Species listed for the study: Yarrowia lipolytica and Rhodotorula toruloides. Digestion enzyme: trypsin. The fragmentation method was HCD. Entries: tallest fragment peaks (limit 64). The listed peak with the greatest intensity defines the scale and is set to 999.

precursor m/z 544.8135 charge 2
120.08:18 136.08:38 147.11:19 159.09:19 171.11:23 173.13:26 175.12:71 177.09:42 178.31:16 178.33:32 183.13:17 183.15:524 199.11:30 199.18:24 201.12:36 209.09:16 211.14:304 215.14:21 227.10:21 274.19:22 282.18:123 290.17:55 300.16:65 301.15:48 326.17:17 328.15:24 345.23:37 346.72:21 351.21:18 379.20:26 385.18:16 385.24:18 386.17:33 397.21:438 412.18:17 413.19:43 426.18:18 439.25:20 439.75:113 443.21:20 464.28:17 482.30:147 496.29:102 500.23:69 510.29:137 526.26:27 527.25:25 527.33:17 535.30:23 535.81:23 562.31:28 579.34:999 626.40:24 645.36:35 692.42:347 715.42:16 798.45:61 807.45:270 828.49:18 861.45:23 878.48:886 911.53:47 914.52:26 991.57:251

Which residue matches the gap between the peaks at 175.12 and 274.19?
The difference is 99.07, which corresponds to valine (V), residue mass 99.07.

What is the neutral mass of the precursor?
1087.612 Da; that is (m/z − 1.00728) times 2.

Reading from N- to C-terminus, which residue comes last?
Arginine, symbol R.

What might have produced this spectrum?
  PLADIPHAVR, probability 0.99

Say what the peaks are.
171.11,int. AV
175.12,y1+
183.15,a2+
211.14,b2+
274.19,y2+
282.18,b3+
290.17,y5++
300.16,int. LAD
326.17,int. DIP
345.23,y3+
346.72,y6++
379.20,b4-H2O+
397.21,b4+
439.75,y8++
482.30,a5+
496.29,y9++
510.29,b5+
535.81,parent-H2O++
562.31,y5-NH3+
579.34,y5+
692.42,y6+
807.45,y7+
861.45,y8-NH3+
878.48,y8+
914.52,b9+
991.57,y9+

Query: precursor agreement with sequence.
m/z calculated: 544.8142. Resulting error: -1.3 ppm.